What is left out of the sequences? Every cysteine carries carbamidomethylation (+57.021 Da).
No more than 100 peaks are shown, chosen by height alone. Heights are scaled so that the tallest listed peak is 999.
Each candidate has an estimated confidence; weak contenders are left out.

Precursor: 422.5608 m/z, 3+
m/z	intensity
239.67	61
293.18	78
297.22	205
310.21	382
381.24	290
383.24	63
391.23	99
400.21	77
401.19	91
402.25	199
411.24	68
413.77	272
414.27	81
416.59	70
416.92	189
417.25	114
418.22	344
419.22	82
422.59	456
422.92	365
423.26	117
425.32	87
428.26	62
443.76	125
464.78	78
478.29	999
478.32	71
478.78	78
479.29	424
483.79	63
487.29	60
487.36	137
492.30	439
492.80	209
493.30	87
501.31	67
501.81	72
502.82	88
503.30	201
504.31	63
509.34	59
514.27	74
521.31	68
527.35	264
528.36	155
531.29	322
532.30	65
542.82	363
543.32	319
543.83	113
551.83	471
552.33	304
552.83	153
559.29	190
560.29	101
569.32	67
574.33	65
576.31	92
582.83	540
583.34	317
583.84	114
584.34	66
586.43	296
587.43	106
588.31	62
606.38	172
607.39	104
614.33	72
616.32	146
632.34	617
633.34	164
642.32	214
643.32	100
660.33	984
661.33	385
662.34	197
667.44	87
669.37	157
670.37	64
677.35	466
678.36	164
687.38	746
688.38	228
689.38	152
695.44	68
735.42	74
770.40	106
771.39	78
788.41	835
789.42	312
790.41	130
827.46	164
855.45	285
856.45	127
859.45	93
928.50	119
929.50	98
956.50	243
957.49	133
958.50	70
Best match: TCRLEKPAKY (0.99)
Modifications: only the fixed ones; Calculated monoisotopic mass: 1264.6598 Da; Error: +0.6 ppm; Share of listed intensity explained: 38%; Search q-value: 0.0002; Protein: Glyceraldehyde-3-phosphate dehydrogenase (GAPDH, P04406); Species: Homo sapiens
Labelled peaks:
478.29,y4
660.33,b5
788.41,b6
582.83,y9++
661.33,b5 isotope
310.21,y2
542.82,b9++
418.22,b3
531.29,b4
789.42,b6 isotope
381.24,y3
956.50,b8
642.32,b5-H2O
416.92,precursor-H2O+++
606.38,y5
957.49,b8 isotope
770.40,b6-H2O
643.32,b5-H2O isotope
401.19,b3-NH3
502.82,y8++
419.22,b3 isotope
293.18,y2-NH3
478.78,b8++
400.21,b3-H2O
514.27,b4-NH3
735.42,y6
532.30,b4 isotope
239.67,y4++

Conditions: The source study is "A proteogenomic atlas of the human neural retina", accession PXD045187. In terms of species, the sample is from Homo sapiens. Sample conditions: material: neural retina; clinical group: healthy (no visual impairment). For digestion, chymotrypsin was used. Data acquired on timsTOF Pro 2. Fragment tolerance: 0.5 m/z.